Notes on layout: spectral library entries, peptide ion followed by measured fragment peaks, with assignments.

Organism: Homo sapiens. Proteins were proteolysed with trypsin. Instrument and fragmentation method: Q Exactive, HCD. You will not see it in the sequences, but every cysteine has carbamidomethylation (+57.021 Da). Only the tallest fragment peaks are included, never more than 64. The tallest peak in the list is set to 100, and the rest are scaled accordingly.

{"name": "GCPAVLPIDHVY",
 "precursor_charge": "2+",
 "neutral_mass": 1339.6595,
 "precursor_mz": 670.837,
 "mass_to_charge": [101.071, 102.055, 110.071, 119.081, 120.081, 127.086, 129.102, 136.075, 141.102, 143.081, 143.118, 155.081, 159.076, 169.097, 171.076, 171.112, 181.096, 187.071, 190.064, 200.103, 201.032, 205.118, 212.139, 216.097, 218.059, 237.134, 240.170, 242.113, 262.085, 268.165, 300.118, 329.192, 340.179, 352.161, 353.254, 381.248, 386.147, 418.207, 422.238, 463.229, 502.272, 533.233, 534.302, 556.310, 562.297, 566.296, 576.313, 615.355, 675.380, 679.349, 695.333, 706.410, 728.440, 743.369, 767.443, 799.475, 807.409, 843.469, 856.453, 860.334, 927.535, 955.523, 1023.398, 1123.612],
 "rel": [36, 10, 21, 11, 22, 15, 14, 24, 27, 10, 19, 15, 15, 87, 26, 10, 17, 10, 17, 9, 28, 13, 16, 17, 42, 14, 13, 12, 14, 100, 14, 9, 21, 10, 14, 21, 15, 16, 23, 31, 14, 14, 11, 17, 54, 12, 10, 17, 24, 38, 11, 10, 18, 83, 12, 18, 10, 12, 28, 22, 11, 19, 9, 18],
 "label": ["", "", "immonium H", "", "", "", "", "immonium Y", "", "", "", "", "", "", "", "", "", "", "a2", "", "", "", "", "", "b2", "", "", "", "", "internal PAV", "", "", "", "internal DHV", "", "internal PAVL", "b4", "y3", "", "internal PIDH", "", "y4", "", "", "internal PIDHV", "", "", "", "", "", "", "", "", "y6", "", "", "", "", "y7", "", "", "y8", "", "y10"]}
Confidence: high, 99%

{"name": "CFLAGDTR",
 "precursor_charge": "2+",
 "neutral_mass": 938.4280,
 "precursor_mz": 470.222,
 "mass_to_charge": [70.066, 72.081, 84.045, 84.081, 85.029, 86.061, 86.097, 87.056, 101.071, 102.055, 110.071, 120.081, 127.086, 128.070, 129.102, 130.086, 133.043, 143.081, 143.118, 147.113, 155.081, 158.092, 161.038, 171.076, 175.119, 189.102, 199.180, 200.139, 217.097, 227.175, 228.134, 229.093, 229.639, 232.140, 233.164, 235.089, 256.165, 259.139, 261.159, 262.101, 263.084, 276.166, 280.111, 290.095, 308.106, 383.700, 395.202, 421.189, 448.214, 458.271, 485.281, 494.271, 519.252, 523.285, 543.314, 549.280, 551.282, 565.308, 586.330, 614.324, 632.335, 678.322, 713.379, 779.402],
 "rel": [46, 21, 5, 8, 3, 19, 98, 6, 5, 4, 5, 49, 8, 5, 10, 3, 24, 7, 17, 6, 7, 6, 5, 14, 20, 11, 6, 32, 9, 3, 4, 5, 5, 3, 26, 7, 4, 7, 7, 5, 16, 100, 94, 3, 30, 4, 3, 11, 13, 9, 4, 3, 33, 7, 5, 4, 5, 7, 5, 13, 34, 5, 5, 4],
 "label": ["", "", "", "", "", "", "immonium L/I", "", "", "", "", "immonium F", "", "", "", "", "a1", "", "", "", "", "y1-NH3", "", "", "y1", "", "", "", "", "", "", "", "", "", "internal FL-CO", "", "", "y2-NH3", "internal FL", "", "", "y2", "a2", "b2-H2O", "b2", "", "", "b3", "y4", "", "", "", "y5", "", "", "", "", "", "", "y6-H2O", "y6", "", "", "y7"]}
Confidence: high, 99%

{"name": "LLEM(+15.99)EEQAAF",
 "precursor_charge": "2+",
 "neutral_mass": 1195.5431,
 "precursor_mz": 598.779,
 "mass_to_charge": [84.045, 84.081, 86.060, 86.097, 101.071, 102.055, 115.087, 120.081, 127.087, 129.066, 129.102, 136.076, 143.081, 143.117, 155.081, 166.086, 169.061, 171.076, 171.113, 175.119, 186.087, 191.118, 199.107, 199.180, 200.139, 201.123, 213.087, 227.175, 228.134, 237.123, 240.098, 241.082, 258.107, 259.075, 277.085, 290.148, 339.201, 372.167, 381.172, 388.117, 390.168, 406.126, 414.235, 423.153, 430.229, 443.717, 471.219, 492.244, 503.255, 517.159, 519.212, 534.184, 574.330, 579.288, 632.295, 725.390, 741.339, 761.338, 778.363, 886.428, 889.395, 960.433, 983.481, 1009.479],
 "rel": [21, 4, 8, 43, 16, 9, 4, 76, 5, 8, 7, 6, 8, 8, 4, 100, 5, 7, 9, 6, 8, 5, 11, 11, 6, 5, 3, 9, 4, 23, 5, 4, 4, 7, 11, 8, 4, 4, 9, 7, 5, 9, 4, 3, 5, 3, 4, 17, 7, 5, 5, 4, 4, 17, 8, 6, 11, 11, 6, 6, 12, 5, 9, 4],
 "label": ["immonium E-H2O", "", "", "immonium L/I", "immonium Q", "immonium E", "internal AA-CO", "immonium F", "", "", "", "", "internal AA", "", "", "y1", "", "", "", "", "", "", "", "a2", "", "", "", "b2", "", "y2", "internal EQ-H2O", "", "internal EQ", "internal EM(+15.99)-H2O", "internal EM(+15.99)", "y3-H2O", "", "", "", "internal EM(+15.99)E-H2O", "internal LEM(+15.99)", "internal EM(+15.99)E", "", "", "", "", "", "", "b4", "", "internal LEM(+15.99)E", "internal M(+15.99)EEQ", "", "", "b5", "", "", "b6", "", "", "b7", "b8", "", ""]}
Confidence: high, 99%